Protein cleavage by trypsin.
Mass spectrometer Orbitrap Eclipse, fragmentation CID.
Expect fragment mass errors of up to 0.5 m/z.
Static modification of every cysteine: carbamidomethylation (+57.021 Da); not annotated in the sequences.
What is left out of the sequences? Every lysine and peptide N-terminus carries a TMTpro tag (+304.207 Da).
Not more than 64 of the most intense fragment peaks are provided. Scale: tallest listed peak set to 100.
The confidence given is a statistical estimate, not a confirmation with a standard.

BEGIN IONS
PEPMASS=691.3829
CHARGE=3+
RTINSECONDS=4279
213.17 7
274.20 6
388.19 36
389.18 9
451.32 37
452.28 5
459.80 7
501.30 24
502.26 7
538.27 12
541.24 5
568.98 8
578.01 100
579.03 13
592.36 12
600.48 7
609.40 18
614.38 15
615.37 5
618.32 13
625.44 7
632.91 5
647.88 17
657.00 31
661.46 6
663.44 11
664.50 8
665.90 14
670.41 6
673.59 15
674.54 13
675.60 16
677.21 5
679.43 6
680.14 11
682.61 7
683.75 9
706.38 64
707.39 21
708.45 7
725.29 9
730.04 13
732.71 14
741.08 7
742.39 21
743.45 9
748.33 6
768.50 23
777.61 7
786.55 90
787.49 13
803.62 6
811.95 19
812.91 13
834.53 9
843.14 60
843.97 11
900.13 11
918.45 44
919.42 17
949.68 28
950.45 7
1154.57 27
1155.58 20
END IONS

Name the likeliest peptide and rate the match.
#1 SSLNPDPDSLQLINVR [0.99]

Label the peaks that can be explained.
y(2) 274.20 | y(3) 388.19 | y(3) 13C 389.18 | a(2) 451.32 | y(4) 501.30 | y(4) 13C 502.26 | y(10)-H2O++ 568.98 | y(10)++ 578.01 | b(3) 592.36 | b(9)++ 609.40 | y(5) 614.38 | y(5) 13C 615.37 | b(10)-H2O++ 657.00 | b(10)++ 665.90 | y(12)++ 683.75 | b(4) 706.38 | b(4) 13C 707.39 | b(11)++ 730.04 | y(13)++ 741.08 | y(6) 742.39 | y(6) 13C 743.45 | b(12)-H2O++ 777.61 | b(12)++ 786.55 | b(13)++ 843.14 | b(14)++ 900.13 | b(6) 918.45 | b(6) 13C 919.42 | b(15)++ 949.68 | y(10) 1154.57 | y(10) 13C 1155.58

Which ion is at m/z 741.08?
That's y(13)++ at m/z 741.08, in other words the last 13 residues (NPDPDSLQLINVR), charge 2+.